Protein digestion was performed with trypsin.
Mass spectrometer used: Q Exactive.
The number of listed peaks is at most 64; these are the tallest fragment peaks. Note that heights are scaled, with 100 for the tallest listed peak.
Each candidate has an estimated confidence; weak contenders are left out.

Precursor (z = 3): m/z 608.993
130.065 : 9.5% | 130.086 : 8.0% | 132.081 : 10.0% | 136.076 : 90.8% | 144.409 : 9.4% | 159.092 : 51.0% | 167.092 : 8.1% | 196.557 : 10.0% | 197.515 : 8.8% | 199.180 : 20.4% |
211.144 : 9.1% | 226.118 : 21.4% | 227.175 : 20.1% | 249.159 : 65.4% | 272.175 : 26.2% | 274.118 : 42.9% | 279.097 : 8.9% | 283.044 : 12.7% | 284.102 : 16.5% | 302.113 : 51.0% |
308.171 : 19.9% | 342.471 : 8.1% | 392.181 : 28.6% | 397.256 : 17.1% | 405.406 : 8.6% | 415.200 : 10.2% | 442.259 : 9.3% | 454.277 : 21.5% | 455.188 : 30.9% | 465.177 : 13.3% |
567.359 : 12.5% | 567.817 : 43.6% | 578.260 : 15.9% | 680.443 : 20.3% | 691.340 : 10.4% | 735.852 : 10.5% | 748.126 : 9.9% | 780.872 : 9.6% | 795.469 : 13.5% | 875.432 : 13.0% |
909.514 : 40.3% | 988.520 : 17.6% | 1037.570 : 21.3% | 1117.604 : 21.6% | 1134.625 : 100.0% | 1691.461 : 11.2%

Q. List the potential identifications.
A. LYDWIPQNDLLGHLK
Certainty: 0.99

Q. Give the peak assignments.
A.
130.09 → y(1)-NH3
136.08 → Y immonium
159.09 → W immonium
199.18 → internal-LL-CO
211.14 → internal-IP
226.12 → internal-PQ
227.18 → internal-LL
249.16 → a(2)
274.12 → internal-DW-CO
279.10 → internal-YD
302.11 → internal-DW
308.17 → internal-LGH
392.18 → b(3)
397.26 → y(3)
415.20 → internal-DWI
454.28 → y(4)
455.19 → internal-PQND
465.18 → internal-YDW
567.36 → y(5)
567.82 → y(10) 2+
578.26 → b(4)
680.44 → y(6)
691.34 → b(5)
795.47 → y(7)
909.51 → y(8)
1037.57 → y(9)
1117.60 → y(10)-NH3
1134.63 → y(10)

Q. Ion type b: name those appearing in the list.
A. b3, b4 and b5.

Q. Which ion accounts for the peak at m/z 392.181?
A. m/z 392.181 is b(3): the first 3 residues (LYD), charge 1+.

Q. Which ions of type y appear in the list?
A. y3, y4, y5, y6, y7, y8, y9 and y10.

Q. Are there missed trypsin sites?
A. It has none.